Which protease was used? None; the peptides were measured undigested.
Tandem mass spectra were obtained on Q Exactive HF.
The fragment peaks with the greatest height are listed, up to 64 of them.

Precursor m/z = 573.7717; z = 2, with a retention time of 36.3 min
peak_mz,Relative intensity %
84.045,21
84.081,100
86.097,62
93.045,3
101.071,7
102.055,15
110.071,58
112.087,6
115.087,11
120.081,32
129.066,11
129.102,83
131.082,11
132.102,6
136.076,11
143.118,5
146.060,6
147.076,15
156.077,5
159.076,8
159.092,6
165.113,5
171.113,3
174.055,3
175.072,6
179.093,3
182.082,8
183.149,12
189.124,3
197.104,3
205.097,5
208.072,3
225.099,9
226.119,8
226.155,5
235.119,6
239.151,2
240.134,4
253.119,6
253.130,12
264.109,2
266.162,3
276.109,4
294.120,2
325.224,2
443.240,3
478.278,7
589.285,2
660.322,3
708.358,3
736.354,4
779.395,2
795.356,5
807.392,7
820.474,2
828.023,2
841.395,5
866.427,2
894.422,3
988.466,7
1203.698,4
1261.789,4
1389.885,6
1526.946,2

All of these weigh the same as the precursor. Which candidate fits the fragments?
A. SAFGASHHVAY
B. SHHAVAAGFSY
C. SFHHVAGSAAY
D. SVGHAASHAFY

SAFGASHHVAY, option A.

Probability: 95%
Identified fragments: 110.071 = imm H | 120.081 = imm F | 131.082 = a2 | 136.076 = imm Y | 159.076 = b2 | 182.082 = y1 | 253.119 = y2 | 795.356 = b8 | 841.395 = y8 | 866.427 = a9 | 894.422 = b9 | 988.466 = y9